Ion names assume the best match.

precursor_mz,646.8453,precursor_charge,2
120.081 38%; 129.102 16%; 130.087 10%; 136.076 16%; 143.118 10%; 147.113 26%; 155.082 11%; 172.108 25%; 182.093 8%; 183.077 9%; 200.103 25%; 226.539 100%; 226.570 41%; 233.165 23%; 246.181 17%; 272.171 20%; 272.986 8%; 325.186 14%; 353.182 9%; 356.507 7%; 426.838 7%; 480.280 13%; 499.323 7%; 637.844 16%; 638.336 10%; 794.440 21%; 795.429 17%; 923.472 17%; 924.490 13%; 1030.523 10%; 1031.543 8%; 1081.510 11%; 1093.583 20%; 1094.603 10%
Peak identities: 120.081 imm. F, 129.102 y1-H2O, 130.087 y1-NH3, 147.113 y1, 172.108 a2, 182.093 b2-H2O, 183.077 b2-NH3, 200.103 b2, 246.181 y2, 353.182 b4-NH3, 480.280 y4, 637.844 p-H2O^2+, 638.336 p-NH3^2+, 794.440 y7, 923.472 y8, 1093.583 y10
Peptide: QAGLESQVSFVK
P(correct): 99%
Formula: C57H93N15O19 | Error: -0.9 ppm | Cleavages seen: 6 of 11 | Stretches of unproven order: Q1-A2, G3-L4, S6-V8, S9-F10

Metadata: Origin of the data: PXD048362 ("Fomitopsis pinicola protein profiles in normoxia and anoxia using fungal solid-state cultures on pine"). Sample species: Fomitopsis pinicola. Digestion protease: trypsin. Instrument for these spectra: Orbitrap Exploris 480.